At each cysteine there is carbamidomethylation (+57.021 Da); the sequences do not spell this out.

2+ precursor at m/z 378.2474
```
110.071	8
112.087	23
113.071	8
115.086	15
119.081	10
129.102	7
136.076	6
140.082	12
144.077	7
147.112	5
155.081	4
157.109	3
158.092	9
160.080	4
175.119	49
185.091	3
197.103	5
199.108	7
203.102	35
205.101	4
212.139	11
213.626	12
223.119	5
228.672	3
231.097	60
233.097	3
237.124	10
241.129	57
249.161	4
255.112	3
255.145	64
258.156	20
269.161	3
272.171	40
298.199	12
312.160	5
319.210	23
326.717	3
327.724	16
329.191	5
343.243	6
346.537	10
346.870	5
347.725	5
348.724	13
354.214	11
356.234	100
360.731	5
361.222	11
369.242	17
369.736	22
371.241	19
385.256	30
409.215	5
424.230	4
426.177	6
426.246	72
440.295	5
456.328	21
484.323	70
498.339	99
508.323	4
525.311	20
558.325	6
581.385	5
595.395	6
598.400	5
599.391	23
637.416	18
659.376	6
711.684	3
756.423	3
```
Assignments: 484.323 b5 | 255.145 y2-17 | 175.119 y1 | 272.171 y2 | 112.087 immonium R-17 | 369.736 p-17^2 | 456.328 a5 | 369.242 p-18^2 | 158.092 y1-17 | 157.109 y1-18
Peptide: GLGKKPR
Reliability: 0.25
Close rivals: AGVKKPR - 0.15; KGKLGPR - 0.05

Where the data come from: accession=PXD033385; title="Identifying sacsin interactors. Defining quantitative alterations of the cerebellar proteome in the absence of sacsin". The study's record names Homo sapiens and Mus musculus. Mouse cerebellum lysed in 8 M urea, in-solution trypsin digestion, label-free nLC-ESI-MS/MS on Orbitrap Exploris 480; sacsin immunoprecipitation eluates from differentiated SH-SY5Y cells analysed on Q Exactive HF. Sample details: strain: C57BL/6; material: cerebellum; genotype: wild type; extract: whole tissue lysate (8 M urea); method: Orbitrap Exploris 480. Proteolysis was carried out with trypsin. Peptides were fragmented with HCD.